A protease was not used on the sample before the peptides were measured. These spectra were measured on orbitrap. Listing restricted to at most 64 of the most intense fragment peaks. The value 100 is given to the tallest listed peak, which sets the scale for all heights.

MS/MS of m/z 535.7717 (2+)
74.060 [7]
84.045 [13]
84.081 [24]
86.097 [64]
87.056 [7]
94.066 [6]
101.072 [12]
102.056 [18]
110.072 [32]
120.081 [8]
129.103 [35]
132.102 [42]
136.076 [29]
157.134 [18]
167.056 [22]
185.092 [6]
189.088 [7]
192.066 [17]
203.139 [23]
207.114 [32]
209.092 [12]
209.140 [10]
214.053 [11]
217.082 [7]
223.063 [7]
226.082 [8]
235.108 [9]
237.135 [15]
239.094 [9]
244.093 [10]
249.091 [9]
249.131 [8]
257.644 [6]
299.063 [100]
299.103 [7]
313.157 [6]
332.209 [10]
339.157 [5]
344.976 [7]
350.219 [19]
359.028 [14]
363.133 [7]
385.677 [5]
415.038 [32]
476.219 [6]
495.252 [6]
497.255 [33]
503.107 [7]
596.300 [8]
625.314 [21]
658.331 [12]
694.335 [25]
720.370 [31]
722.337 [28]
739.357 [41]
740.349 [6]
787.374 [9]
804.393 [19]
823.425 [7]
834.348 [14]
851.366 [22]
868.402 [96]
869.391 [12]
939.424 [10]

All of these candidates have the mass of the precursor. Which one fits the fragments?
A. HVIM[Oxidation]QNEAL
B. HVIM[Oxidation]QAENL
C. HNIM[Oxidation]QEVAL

Answer: A
Totals of matched b and y ions: 10 for A, 8 for B and 4 for C.

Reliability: 99%
Annotation:
immonium E-H2O 84.05
immonium L/I 86.10
immonium N 87.06
immonium Q 101.07
immonium E 102.06
immonium H 110.07
y1 132.10
y2 203.14
a2 209.14
int. NE-H2O 226.08
b2 237.14
int. NE 244.09
b4²⁺ 249.13
b5²⁺ 313.16
b3-H2O 332.21
b3 350.22
b4 497.26
b5 625.31
b6-NH3 722.34
b6 739.36
b7-NH3 851.37
b7 868.40